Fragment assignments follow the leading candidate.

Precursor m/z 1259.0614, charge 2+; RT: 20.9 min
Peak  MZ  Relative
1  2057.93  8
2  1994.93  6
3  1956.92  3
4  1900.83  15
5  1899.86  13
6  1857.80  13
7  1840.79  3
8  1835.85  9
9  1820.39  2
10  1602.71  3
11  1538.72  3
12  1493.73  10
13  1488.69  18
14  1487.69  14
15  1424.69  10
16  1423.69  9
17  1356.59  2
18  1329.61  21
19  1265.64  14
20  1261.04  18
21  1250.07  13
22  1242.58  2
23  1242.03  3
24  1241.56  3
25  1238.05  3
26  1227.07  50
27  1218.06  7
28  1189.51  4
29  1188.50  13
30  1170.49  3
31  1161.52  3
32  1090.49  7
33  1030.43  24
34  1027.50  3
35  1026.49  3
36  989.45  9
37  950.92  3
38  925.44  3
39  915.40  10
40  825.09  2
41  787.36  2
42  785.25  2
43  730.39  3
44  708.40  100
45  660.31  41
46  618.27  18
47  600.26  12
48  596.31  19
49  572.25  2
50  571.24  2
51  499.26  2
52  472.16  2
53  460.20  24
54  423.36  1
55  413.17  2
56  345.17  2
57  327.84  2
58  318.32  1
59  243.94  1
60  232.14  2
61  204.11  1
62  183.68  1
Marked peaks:
232.14 → y2 +GR
660.31 → y6
989.45 → y10
1090.49 → y11 +T
1161.52 → y12 +A
1329.61 → y14 +PA
1487.69 → y16 +GT
1602.71 → y17 +D
1899.86 → y20 +PAE
2057.93 → y22 +GT
345.17 → b3 +KSE
460.20 → b4 +D
618.27 → b6 +GT
915.40 → b9 +PAE
1030.43 → b10 +D
1188.50 → b12 +GT
1356.59 → b14 +PA
1857.80 → b20
499.26 → y5-CH4SO
596.31 → y6-CH4SO
1026.49 → y11-CH4SO
1423.69 → y16-CH4SO
1538.72 → y17-CH4SO
1835.85 → y20-CH4SO
600.26 → b6-H2O
1170.49 → b12-H2O
1840.79 → b20-NH3
413.17 → internal-PAED
1424.69 → y16-CH4SO M+1
1488.69 → y16 M+1
Best candidate: KSEDGTPAEDGTPAATGGSQPPSM[+15.9949]GR
P(correct): 90%
Theoretical neutral mass: 2516.1085 Da
Error: -0.1 ppm
Backbone bonds with an ion: 11 of 25
Source protein: Myb-binding protein 1A (MYBBP1A, Q9BQG0)
Location: 1185-1210
Taxon: Homo sapiens
Neutral mass: 2516.108 Da

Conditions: Source organism: Homo sapiens. Recorded for this sample: method: label-free. Enzyme used for proteolysis: trypsin. Ions fragmented via HCD.